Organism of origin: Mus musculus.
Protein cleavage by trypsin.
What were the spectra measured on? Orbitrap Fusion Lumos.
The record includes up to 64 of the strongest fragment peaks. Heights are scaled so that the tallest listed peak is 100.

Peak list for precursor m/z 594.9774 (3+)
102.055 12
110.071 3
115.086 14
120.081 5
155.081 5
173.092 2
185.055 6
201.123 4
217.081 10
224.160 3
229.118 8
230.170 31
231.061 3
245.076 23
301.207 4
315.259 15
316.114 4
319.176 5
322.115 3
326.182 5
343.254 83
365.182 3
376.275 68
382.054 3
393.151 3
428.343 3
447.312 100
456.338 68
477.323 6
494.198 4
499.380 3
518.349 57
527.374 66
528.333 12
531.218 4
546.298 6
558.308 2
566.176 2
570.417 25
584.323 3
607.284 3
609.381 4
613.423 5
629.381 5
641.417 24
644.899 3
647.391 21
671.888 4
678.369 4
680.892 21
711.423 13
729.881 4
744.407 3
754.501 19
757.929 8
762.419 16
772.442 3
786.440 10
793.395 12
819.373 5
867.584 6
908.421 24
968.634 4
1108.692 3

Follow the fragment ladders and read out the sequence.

The neutral mass calculated from the precursor m/z 594.9774 and charge 3+ is 1781.910 Da.

With water plus a proton (19.018) as the starting point, the y ladder from the C-terminus reads:
y1 376.275: +357.257 = K(+229.16)
y2 447.312: +71.037 = A
y3 518.349: +71.037 = A
y4 647.391: +129.042 = E
y5 762.419: +115.028 = D
How far from the last y ion to MH+? 1020.50 = residues left unassigned

Beginning at a proton (1.007), read the b ions from the N-terminus:
b1 343.254: +342.247 = L/I with the terminal +229.16
b2 456.338: +113.084 = L/I
b3 527.374: +71.036 = A
b4 678.369: +150.995 = C(+47.98)
b5 793.395: +115.026 = D
b6 908.421: +115.026 = D

Across the two ladders, b 908.421 to the complement of y 762.419: 113.08 = L/I

Peptide match [TMT6plex]-ILAC[Trioxidation]DDLDEAAK[TMT6plex]; calc. mass 1781.912 Da. The steps do not tell L from I, so the letters chosen there are not shown by the ladders.

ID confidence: 90%
Fragment annotation: 447.312 -> y2; 343.254 -> b1; 376.275 -> y1; 456.338 -> b2; 527.374 -> b3; 518.349 -> y3; 230.170 -> tag ion; 908.421 -> b6; 245.076 -> int. DE; 647.391 -> y4; 762.419 -> y5; 315.259 -> a1; 102.055 -> E immonium; 793.395 -> b5; 217.081 -> int. DE-CO; 229.118 -> int. DL; 629.381 -> y4-H2O; 201.123 -> int. DL-CO; 316.114 -> int. DEA; 678.369 -> b4; 224.160 -> y2++; 382.054 -> int. C[Trioxidation]DD; 231.061 -> int. DD; 499.380 -> a3; 428.343 -> a2; 744.407 -> y5-H2O